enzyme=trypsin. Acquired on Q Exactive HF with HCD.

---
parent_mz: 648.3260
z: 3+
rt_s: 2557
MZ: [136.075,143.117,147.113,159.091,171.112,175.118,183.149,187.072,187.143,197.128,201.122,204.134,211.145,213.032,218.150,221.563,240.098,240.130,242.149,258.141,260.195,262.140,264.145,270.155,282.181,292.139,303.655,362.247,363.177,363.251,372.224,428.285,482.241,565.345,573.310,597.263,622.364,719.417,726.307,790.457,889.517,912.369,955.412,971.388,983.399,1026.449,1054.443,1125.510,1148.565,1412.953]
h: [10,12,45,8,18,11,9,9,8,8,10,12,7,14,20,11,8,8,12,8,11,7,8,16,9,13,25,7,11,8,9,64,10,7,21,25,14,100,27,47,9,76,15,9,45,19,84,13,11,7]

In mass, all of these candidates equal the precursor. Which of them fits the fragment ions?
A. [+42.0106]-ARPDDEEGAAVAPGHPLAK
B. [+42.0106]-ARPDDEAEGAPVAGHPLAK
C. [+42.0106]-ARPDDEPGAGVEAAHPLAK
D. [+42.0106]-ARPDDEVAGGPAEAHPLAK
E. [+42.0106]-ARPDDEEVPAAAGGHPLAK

Best fit: A

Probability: 0.99
Assigned peaks: 719.417 y7, 1054.443 b10, 912.369 b8, 428.285 y4, 790.457 y8, 983.399 b9, 147.113 y1, 726.307 b6, 597.263 b5, 573.310 int. PGHPLA, 218.150 y2, 1026.449 a10, 171.112 int. AV, 270.155 b2, 955.412 a9, 622.364 y6, 292.139 int. PGH, 242.149 int. AAV, 143.117 int. AV-CO, 363.177 int. APGH, 482.241 b4, 201.122 y2-NH3, 889.517 y9, 187.072 int. EG, 183.149 int. PL-CO, 282.181 int. PLA, 211.145 int. PL, 565.345 y5